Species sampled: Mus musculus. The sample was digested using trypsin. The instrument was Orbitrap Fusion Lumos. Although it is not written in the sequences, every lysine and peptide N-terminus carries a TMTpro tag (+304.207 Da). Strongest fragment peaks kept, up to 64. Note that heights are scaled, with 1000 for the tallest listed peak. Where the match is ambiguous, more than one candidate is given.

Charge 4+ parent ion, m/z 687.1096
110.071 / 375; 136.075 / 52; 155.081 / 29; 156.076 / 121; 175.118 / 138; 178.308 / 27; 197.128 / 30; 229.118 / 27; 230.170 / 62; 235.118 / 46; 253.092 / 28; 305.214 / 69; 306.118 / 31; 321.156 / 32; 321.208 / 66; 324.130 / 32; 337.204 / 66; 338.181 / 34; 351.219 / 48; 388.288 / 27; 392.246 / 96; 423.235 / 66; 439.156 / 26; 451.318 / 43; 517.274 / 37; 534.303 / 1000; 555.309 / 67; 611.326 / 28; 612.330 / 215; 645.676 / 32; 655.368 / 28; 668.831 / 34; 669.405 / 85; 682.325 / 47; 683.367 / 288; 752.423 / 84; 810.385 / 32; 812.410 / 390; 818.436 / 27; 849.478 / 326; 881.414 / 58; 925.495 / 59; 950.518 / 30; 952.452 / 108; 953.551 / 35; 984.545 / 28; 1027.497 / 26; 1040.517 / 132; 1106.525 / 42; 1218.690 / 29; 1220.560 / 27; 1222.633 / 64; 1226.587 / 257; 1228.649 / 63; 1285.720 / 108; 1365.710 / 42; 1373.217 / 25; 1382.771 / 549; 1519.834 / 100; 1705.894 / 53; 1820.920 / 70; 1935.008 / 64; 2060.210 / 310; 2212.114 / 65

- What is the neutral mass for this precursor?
  A neutral mass of 2744.409 Da follows from (m/z − 1.00728) × 4.

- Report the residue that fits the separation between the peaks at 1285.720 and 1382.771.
  Spacing 97.051 -> proline (P), residue mass 97.053.

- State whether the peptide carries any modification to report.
  The answer is no.

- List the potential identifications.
  SYGAELDADHPGFKDPVYR (prob. 0.99)

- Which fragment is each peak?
  110.071 (H immonium) | 136.075 (Y immonium) | 155.081 (int(PG)) | 175.118 (y1) | 197.128 (int(PV)) | 229.118 (int(LD)) | 235.118 (int(HP)) | 253.092 (int(DH)) | 305.214 (cleaved tag) | 321.156 (y2-NH3) | 324.130 (int(ADH)) | 338.181 (y2) | 392.246 (b1) | 439.156 (int(DADH)) | 517.274 (y4-NH3) | 534.303 (y4) | 555.309 (b2) | 612.330 (b3) | 655.368 (a4) | 682.325 (b10²⁺) | 683.367 (b4) | 752.423 (int(GFKD)) | 812.410 (b5) | 849.478 (int(PGFKD)) | 925.495 (b6) | 1040.517 (b7) | 1226.587 (b9) | 1285.720 (y8) | 1373.217 (p²⁺) | 1382.771 (y9) | 1519.834 (y10) | 1705.894 (y12) | 1820.920 (y13) | 2212.114 (b15)

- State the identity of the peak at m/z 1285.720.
  m/z 1285.720 is y8: the last 8 residues (GFKDPVYR), charge 1+.